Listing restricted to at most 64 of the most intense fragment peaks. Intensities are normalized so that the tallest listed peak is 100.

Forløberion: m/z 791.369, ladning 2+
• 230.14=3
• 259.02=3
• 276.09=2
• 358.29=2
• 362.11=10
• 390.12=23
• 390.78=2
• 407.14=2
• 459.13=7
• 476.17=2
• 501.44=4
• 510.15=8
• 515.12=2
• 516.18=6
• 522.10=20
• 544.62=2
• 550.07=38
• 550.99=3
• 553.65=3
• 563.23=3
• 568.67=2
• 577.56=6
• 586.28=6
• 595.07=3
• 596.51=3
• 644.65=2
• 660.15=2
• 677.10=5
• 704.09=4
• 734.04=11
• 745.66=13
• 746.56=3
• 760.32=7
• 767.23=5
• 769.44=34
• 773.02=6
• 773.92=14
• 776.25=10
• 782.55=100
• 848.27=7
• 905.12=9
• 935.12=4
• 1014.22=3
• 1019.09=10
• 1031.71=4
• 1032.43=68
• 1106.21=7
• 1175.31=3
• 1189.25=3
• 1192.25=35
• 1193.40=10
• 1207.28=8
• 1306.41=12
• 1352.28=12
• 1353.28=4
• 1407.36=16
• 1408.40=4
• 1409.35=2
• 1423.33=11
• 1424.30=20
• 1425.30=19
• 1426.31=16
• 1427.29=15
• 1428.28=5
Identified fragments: 276.09 y2 | 476.17 y4 | 563.23 y5 | 677.10 y6 | 848.27 y8 | 935.12 y9 | 1032.43 y10 | 1192.25 y11 | 596.51 y11++ | 390.12 b1 | 550.07 b2 | 734.04 b4 | 905.12 b6 | 1019.09 b7 | 1106.21 b8 | 1207.28 b9 | 1306.41 b10 | 1407.36 b11 | 259.02 y2-NH3 | 660.15 y6-NH3 | 1014.22 y10-H2O | 1175.31 y11-NH3 | 773.02 b5-H2O | 1189.25 b9-H2O | 362.11 a1 | 522.10 a2 | 782.55 precursor-H2O++ | 550.99 b2 13C | 1193.40 y11 13C | 1408.40 b11 13C
Candidate: [+229.1629]-C[+57.0215]C[+57.0215]PSGNNSTVTR
Estimated probability: 0.99
Other candidates: none
Modifications: a TMT 6/10/11-plex tag on the N-terminus, carbamidomethylation on C1 and carbamidomethylation on C2 | Matched intensity: 62% | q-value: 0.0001 | Protein match: Serine incorporator 1 (Serinc1, Q9QZI8) | Species: Mus musculus | Residues the ladder does not order: G5-N6

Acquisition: The sample originates from Mus musculus. Protease used: trypsin. Fragmentation | CID. Fragment tolerance: 0.5 m/z.